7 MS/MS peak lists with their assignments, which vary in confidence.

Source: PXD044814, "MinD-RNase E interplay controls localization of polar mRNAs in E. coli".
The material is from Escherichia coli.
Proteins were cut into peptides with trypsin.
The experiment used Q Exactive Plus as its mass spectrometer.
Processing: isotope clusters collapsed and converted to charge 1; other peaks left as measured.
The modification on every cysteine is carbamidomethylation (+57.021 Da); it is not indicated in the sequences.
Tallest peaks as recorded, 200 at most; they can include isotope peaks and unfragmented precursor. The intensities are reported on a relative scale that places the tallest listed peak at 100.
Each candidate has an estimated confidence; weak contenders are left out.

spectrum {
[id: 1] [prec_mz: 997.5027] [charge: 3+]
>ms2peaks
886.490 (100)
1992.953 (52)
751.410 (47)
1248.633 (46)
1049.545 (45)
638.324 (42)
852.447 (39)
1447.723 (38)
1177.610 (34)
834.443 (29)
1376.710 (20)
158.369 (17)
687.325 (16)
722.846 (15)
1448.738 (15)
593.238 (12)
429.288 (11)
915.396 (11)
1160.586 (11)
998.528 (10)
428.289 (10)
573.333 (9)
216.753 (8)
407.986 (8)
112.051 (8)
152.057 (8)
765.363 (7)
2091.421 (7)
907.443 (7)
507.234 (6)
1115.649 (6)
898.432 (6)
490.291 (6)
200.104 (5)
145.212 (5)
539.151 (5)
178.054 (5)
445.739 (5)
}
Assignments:
200.104  int AQ
490.291  y4
507.234  b5-18
593.238  int PGYGM(+15.99)A
638.324  b6
687.325  b13^2+
722.846  b14^2+
751.410  b7
834.443  b8-18
852.447  b8
886.490  y8
898.432  b18-18^2+
907.443  b18^2+
1049.545  y9
1160.586  y10-17
1177.610  y10
1248.633  y11
1376.710  y12
1447.723  y13
1448.738  y13 M+1
Best hit: NSHSVIITPGYGM(+15.99)AVAQAQYPVAEITEK - 90%
Elemental formula: C132H208N34O43S
Error: +0.2 ppm
Taxon: Escherichia coli

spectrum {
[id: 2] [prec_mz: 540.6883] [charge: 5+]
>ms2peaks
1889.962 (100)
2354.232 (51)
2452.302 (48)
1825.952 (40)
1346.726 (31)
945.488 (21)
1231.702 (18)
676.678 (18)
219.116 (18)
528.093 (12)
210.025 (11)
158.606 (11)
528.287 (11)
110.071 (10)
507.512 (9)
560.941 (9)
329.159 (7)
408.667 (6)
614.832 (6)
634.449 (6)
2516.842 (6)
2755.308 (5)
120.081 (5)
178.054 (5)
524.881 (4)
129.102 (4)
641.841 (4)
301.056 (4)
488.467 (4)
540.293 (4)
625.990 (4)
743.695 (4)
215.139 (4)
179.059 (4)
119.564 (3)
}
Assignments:
110.071  immonium H
120.081  immonium F
215.139  int TL
219.116  a2
945.488  y17^2+
1231.702  y11
1346.726  y12
1825.952  y17-64
1889.962  y17
2354.232  y21
Best hit: M(+15.99)VVTLIHPIAM(+15.99)DDGLRFAIREGGR - 60%

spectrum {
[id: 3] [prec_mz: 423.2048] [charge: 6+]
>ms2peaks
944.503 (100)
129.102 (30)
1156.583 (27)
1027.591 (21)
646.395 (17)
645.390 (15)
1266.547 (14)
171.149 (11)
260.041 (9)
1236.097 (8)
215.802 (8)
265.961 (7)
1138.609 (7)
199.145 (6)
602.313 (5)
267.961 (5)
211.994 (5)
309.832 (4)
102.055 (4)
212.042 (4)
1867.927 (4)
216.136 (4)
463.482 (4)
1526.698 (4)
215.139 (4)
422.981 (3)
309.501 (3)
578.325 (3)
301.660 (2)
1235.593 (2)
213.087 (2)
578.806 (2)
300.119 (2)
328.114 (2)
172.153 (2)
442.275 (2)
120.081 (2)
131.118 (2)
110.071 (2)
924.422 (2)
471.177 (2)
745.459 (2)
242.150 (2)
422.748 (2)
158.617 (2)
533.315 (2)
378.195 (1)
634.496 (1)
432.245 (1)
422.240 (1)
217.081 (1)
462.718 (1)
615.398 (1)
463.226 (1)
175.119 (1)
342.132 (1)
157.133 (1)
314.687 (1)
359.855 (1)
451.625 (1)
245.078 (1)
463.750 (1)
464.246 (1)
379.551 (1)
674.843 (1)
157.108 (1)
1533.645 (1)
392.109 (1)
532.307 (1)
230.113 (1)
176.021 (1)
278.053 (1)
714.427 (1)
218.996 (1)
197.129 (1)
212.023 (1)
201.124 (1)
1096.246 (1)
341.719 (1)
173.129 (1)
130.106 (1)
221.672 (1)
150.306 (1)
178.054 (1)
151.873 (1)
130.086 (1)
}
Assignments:
102.055  immonium E
120.081  immonium F
157.108  y1-18
175.119  y1
213.087  int PD
215.802  y5^3+
216.136  y5^3+ M+1
217.081  int DE-28
245.078  int DE
300.119  int DPS
314.687  y5-17^2+
328.114  b3-64
342.132  int PED
392.109  b3
463.750  y8-18^2+
464.246  y8-17^2+
645.390  y5
944.503  y8
1156.583  y10
1526.698  b13-64
1867.927  y16
Best hit: M(+15.99)DEFKPEDELKPDPSDRRTGR - 90%
Elemental formula: C105H168N32O39S
Error: -0.6 ppm
Taxon: Escherichia coli

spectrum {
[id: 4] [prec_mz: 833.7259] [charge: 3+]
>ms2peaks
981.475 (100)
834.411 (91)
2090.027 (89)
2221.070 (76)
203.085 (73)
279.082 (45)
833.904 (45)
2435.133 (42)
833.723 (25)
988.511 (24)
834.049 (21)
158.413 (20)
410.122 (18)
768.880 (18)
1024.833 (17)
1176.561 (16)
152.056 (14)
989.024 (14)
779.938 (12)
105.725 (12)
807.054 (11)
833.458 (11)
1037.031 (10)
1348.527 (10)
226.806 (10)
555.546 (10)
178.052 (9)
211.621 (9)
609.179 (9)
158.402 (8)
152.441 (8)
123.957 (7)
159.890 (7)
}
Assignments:
279.082  b2
410.122  b3
779.938  y14^2+
833.723  p^3+
1176.561  y21^2+
2090.027  y19
2221.070  y20
Best hit: M(+15.99)MMDSSNQQSNAKVELLDSARK - 55%; MM(+15.99)MDSSNQQSNAKVELLDSARK - 5%
Too few site-determining ions to place the modification firmly.

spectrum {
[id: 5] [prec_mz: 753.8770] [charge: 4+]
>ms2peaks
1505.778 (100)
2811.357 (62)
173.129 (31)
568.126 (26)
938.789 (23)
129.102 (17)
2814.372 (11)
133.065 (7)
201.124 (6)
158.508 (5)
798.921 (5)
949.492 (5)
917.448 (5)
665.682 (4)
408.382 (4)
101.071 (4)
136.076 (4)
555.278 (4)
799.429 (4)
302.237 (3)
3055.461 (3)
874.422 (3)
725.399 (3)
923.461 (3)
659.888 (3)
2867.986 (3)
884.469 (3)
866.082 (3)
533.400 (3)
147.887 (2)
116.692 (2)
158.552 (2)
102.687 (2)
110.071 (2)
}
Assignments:
101.071  immonium Q
110.071  immonium H
129.102  y1-18
136.076  immonium Y
173.129  a2
201.124  b2
659.888  y12^2+
665.682  y18^3+
725.399  y7
798.921  y14^2+
799.429  y14^2+ M+1
949.492  y17^2+
Best hit: TVDDRPYGGGPGMLMM(+15.99)VQPLRDAIHAAK - 35%; TVDDRPYGGGPGMLM(+15.99)MVQPLRDAIHAAK - 25%
Too few site-determining ions to place the modification firmly.

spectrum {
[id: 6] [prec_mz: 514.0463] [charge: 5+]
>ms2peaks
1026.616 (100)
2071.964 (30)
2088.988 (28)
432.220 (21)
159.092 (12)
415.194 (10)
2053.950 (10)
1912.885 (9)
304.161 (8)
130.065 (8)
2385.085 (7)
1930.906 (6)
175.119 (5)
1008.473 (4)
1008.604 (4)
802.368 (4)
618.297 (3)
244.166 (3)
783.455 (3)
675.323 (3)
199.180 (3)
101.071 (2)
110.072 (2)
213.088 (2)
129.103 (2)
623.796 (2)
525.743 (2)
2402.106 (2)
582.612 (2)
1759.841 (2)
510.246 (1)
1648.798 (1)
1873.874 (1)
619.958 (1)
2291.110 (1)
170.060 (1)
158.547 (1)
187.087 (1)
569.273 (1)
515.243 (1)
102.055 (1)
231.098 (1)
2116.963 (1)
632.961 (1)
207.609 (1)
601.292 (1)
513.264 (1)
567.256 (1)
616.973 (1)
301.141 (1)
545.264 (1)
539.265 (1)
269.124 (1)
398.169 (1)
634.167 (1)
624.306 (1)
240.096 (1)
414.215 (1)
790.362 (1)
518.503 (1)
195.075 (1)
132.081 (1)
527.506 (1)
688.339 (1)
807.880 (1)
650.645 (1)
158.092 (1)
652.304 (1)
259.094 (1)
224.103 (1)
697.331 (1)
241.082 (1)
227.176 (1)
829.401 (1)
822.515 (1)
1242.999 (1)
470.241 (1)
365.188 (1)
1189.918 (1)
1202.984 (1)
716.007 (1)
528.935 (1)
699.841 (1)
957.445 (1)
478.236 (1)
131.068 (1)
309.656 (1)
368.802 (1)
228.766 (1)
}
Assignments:
101.071  immonium Q
102.055  a1
110.072  immonium H
158.092  y1-17
159.092  immonium W
175.119  y1
207.609  y3-18^2+
231.098  a2
241.082  b2-18
259.094  b2
301.141  y4-17^2+
304.161  y2
309.656  y4^2+
414.215  y3-18
415.194  y3-17
432.220  y3
567.256  b9-18^2+
618.297  y4
623.796  b10-18^2+
675.323  y5
688.339  b11-17^2+
699.841  y11-17^2+
1648.798  y13-18
1759.841  b14-18
1873.874  b15-18
1930.906  b16-18
2116.963  b17-18
2291.110  y18-17
Best hit: EELERENNHLKEQQNGWQER - 90%
Elemental formula: C106H164N36O39
Error: -0.2 ppm
Taxon: Escherichia coli

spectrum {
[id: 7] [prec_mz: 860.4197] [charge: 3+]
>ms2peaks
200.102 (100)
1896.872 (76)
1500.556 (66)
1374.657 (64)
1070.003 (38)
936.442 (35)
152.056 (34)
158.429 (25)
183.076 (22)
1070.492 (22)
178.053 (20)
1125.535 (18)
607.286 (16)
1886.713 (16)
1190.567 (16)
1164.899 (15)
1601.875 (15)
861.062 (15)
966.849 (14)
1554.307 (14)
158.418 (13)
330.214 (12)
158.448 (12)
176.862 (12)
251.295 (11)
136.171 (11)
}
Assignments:
183.076  b2-17
200.102  b2
607.286  y5
1070.003  y20^2+
1190.567  y22^2+
1896.872  y18
Best hit: AQLQEIAQTKAADM(+15.99)TGADIEAMTR - 60%